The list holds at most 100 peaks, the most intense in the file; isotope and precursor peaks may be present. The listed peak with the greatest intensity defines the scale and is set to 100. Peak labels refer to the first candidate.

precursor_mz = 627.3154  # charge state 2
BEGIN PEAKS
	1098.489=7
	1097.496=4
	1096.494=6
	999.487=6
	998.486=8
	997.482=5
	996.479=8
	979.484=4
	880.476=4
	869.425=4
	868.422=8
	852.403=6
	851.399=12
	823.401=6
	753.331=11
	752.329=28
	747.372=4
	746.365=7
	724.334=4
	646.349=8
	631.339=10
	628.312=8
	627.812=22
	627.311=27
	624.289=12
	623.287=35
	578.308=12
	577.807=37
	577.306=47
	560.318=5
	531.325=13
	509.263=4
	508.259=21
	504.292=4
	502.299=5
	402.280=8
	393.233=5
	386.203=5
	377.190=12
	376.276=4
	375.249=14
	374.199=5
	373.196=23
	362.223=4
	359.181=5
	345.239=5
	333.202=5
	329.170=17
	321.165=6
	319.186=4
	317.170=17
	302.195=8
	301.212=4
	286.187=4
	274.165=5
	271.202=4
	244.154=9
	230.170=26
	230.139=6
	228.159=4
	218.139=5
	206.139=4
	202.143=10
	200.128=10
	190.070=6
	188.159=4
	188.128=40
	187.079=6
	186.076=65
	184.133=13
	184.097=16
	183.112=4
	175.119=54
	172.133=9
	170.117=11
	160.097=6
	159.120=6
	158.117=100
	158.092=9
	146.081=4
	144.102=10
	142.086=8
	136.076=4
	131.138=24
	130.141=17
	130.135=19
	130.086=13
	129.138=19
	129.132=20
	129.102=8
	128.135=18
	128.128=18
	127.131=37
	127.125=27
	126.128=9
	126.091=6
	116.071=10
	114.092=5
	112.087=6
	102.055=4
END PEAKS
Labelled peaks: 175.12 (y1+) | 502.30 (y3+) | 631.34 (y4+) | 746.37 (y5+) | 393.23 (b1+) | 508.26 (b2+) | 623.29 (b3+) | 752.33 (b4+) | 851.40 (b5+) | 158.09 (y1-NH3+) | 386.20 (y2-NH3+) | 724.33 (a4+) | 823.40 (a5+) | 627.31 (p++) | 102.06 (imm. E) | 112.09 (imm. R-NH3) | 136.08 (imm. Y) | 230.17 (intact tag) | 126.13 (tag reporter) | 127.13 (tag reporter) | 127.13 (tag reporter) | 128.13 (tag reporter) | 128.14 (tag reporter) | 129.13 (tag reporter) | 129.14 (tag reporter) | 130.14 (tag reporter) | 130.14 (tag reporter) | 131.14 (tag reporter) | 509.26 (b2+ isotope) | 624.29 (b3+ isotope) | 627.81 (p++ isotope) | 628.31 (p++ 2nd isotope) | 747.37 (y5+ isotope) | 753.33 (b4+ isotope) | 852.40 (b5+ isotope)
Candidates, best first:
- [+229.1629]-YDDEVK[+100.0160]R | 90%
Modified residues: a TMT 6/10/11-plex tag on the N-terminus and succinylation on K6
Theoretical neutral mass: 1252.6138 Da
Precursor mass error: +1.9 ppm
Backbone bonds with an ion: 6 of 6
Protein match: NADH dehydrogenase [ubiquinone] iron-sulfur protein 3, mitochondrial (Ndufs3, Q9DCT2)
Location: 211-217

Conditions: organism=Mus musculus. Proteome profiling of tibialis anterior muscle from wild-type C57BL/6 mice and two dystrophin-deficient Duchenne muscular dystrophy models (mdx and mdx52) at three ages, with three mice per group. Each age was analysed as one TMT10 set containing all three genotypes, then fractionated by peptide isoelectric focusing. Sample details: strain: C57BL/6 background; material: tibialis anterior muscle; health: mixed: healthy and Duchenne muscular dystrophy models; time: 16 weeks of age; multiplexed genotypes: wild type, mdx, mdx52 (3 mice each); fraction: IEF fraction 08. The proteins were cleaved with trypsin. Recorded with HCD fragmentation (instrument: Q Exactive).